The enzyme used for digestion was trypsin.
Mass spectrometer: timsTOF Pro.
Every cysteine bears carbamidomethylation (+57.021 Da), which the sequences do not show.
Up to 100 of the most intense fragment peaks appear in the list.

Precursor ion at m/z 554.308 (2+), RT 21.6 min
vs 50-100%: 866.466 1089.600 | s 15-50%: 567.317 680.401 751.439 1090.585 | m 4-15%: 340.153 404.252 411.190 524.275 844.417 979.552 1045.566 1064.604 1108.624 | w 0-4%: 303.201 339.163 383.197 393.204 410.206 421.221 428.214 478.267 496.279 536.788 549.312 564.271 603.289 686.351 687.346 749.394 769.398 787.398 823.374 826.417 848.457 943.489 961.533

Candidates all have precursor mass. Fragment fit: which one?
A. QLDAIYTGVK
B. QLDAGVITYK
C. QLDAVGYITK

Option A.

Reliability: 99%
Peak assignments: y3+ +GVK at 303.20, y4+ +T at 404.25, y5+ +Y at 567.32, y6+ +I at 680.40, y7+ +A at 751.44, y8+ +D at 866.47, y9+ +L at 979.55, b4+ at 428.21, y8-H2O+ at 848.46, y9-H2O+ at 961.53, b3-NH3+ at 340.15, b4-H2O+ at 410.21, b4-NH3+ at 411.19, b5-NH3+ at 524.28, b6-H2O+ at 686.35, b7-H2O+ at 787.40, b8-H2O+ at 844.42, b9-H2O+ at 943.49